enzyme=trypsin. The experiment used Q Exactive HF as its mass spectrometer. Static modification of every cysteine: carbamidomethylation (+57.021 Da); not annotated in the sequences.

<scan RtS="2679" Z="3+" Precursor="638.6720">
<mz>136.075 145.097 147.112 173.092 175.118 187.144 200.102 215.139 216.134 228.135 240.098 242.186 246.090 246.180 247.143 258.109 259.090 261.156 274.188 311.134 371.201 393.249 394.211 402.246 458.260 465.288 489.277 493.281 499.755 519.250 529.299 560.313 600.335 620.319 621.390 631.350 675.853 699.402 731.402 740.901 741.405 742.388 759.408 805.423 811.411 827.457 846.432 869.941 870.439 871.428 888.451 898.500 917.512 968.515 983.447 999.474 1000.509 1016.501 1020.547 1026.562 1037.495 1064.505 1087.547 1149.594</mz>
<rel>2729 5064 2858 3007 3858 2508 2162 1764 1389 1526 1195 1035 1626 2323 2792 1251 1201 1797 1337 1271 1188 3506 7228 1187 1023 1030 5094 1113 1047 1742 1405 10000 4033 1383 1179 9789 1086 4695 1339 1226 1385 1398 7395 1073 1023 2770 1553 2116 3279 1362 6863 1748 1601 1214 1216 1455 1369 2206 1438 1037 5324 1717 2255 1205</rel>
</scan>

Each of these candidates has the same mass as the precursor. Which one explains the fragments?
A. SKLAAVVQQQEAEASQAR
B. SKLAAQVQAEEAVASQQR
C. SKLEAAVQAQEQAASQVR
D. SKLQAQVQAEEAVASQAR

C, which is SKLEAAVQAQEQAASQVR.

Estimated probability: 99%
Annotated peaks:
y1: 175.118
y2: 274.188
y3: 402.246
y4: 489.277
y5: 560.313
y6: 631.350
y7: 759.408
y8: 888.451
y9: 1016.501
y10: 1087.547
b2: 216.134
b4: 458.260
b5: 529.299
b6: 600.335
b7: 699.402
b8: 827.457
b9: 898.500
b10: 1026.562
b17++: 870.439
y7-H2O: 741.405
y7-NH3: 742.388
y7-H2O++: 371.201
y8-NH3: 871.428
y9-NH3: 999.474
y9-H2O++: 499.755
QA internal: 200.102
VQ internal: 228.135
QE-H2O internal: 240.098
KL internal: 242.186
QE internal: 258.109